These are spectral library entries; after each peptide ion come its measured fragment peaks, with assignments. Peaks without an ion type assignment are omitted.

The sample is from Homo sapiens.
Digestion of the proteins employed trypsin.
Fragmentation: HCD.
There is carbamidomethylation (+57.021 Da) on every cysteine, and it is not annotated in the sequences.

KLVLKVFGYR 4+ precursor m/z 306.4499
(120.082,631) "immonium F"
(136.077,316) "immonium Y"
(158.094,101) "y1-NH3"
(175.120,454) "y1"
(224.177,82) "b2-H2O"
(225.162,114) "b2-NH3"
(242.188,342) "b2"
(313.263,50) "a3"
(321.158,89) "y2-NH3"
(323.247,124) "b3-H2O"
(324.231,76) "b3-NH3"
(332.745,95) "b6-NH3^2"
(338.185,482) "y2"
(341.257,351) "b3"
(376.712,75) "y6-NH3^2"
(378.181,86) "y3-NH3"
(385.224,199) "y6^2"
(395.207,593) "y3"
(440.328,46) "internal VLKV"
(441.766,75) "y7^2"
(454.342,67) "b4"
(525.249,80) "y4-NH3"
(542.277,673) "y4"
(582.439,76) "b5"
(641.346,1000) "y5"
(769.443,99) "y6"
Probability correct: 0.99

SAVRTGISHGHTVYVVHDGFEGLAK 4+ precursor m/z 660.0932
(110.072,241) "immonium H"
(129.102,135) "y1-H2O"
(130.086,89) "y1-NH3"
(147.113,181) "y1"
(218.151,93) "y2"
(388.256,99) "y4"
(483.761,151) "b10^2"
(487.241,485) "y9^2"
(552.289,153) "b11^2"
(576.962,81) "y16^3"
(577.302,166) "y11-H2O^2"
(593.809,42) "b12-H2O^2"
(601.321,284) "b17^3"
(601.656,380) "b17^3 iso1"
(602.817,113) "b12^2"
(639.666,303) "b18^3"
(639.997,407) "b18^3 iso1"
(643.348,42) "b13-H2O^2"
(643.845,45) "b13-NH3^2"
(652.345,238) "b13^2"
(655.595,347) "prec-H2O^4"
(655.844,1000) "prec-NH3^4"
(656.091,735) "prec-NH3^4 iso1"
(708.354,44) "y20^3"
(721.393,271) "y7"
(733.883,209) "b14^2"
(767.904,126) "y14^2"
(769.720,111) "b22^3"
(770.053,223) "b22^3 iso1"
(772.436,47) "b8"
(783.415,444) "b15^2"
(807.416,141) "b23^3"
(831.090,192) "b24^3"
(832.948,413) "b16^2"
(833.449,564) "b16^2 iso1"
(836.421,678) "y8"
(864.944,91) "y16^2"
(909.486,140) "b9"
(966.521,88) "b10"
(973.479,234) "y9"
Probability correct: 0.99

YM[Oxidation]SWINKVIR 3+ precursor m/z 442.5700
(136.076,1000) "immonium Y"
(159.092,106) "immonium W"
(175.119,197) "y1"
(246.123,190) "internal SW-CO"
(247.108,50) "b2-CH4SO"
(258.186,25) "y4^2"
(274.118,206) "internal SW"
(288.201,217) "y2"
(311.105,110) "b2"
(315.207,38) "y5^2"
(371.753,28) "y6^2"
(380.125,30) "b3-H2O"
(387.199,26) "internal SWI"
(387.270,343) "y3"
(421.152,48) "internal M[Oxidation]SW"
(421.236,32) "prec-CH4SO^3"
(456.277,34) "y7-NH3^2"
(464.789,151) "y7^2"
(499.299,37) "y8-H2O^2"
(499.798,95) "y8-NH3^2"
(508.305,392) "y8^2"
(515.363,184) "y4"
(549.825,225) "y9-CH4SO^2"
(581.824,250) "y9^2"
(612.385,117) "y5-NH3"
(629.410,518) "y5"
(725.457,32) "y6-NH3"
(742.496,412) "y6"
Probability correct: 0.90

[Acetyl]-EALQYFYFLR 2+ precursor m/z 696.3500
(101.071,341) "immonium Q"
(102.056,339) "immonium E"
(112.087,69) "immonium R-NH3"
(120.081,1000) "immonium F"
(136.076,814) "immonium Y"
(144.066,87) "a1"
(158.092,65) "y1-NH3"
(175.119,701) "y1"
(185.128,76) "internal AL"
(215.103,562) "a2"
(225.087,375) "b2-H2O"
(242.149,229) "internal LQ"
(243.097,696) "b2"
(271.176,164) "y2-NH3"
(283.143,87) "internal YF-CO"
(288.202,489) "y2"
(311.140,256) "internal YF"
(356.182,83) "b3"
(418.245,135) "y3-NH3"
(435.270,79) "y3"
(598.330,220) "y4"
(745.407,302) "y5"
(908.465,558) "y6"
(1019.486,188) "y7-NH3"
(1036.527,372) "y7"
(1149.599,169) "y8"
Probability correct: 0.90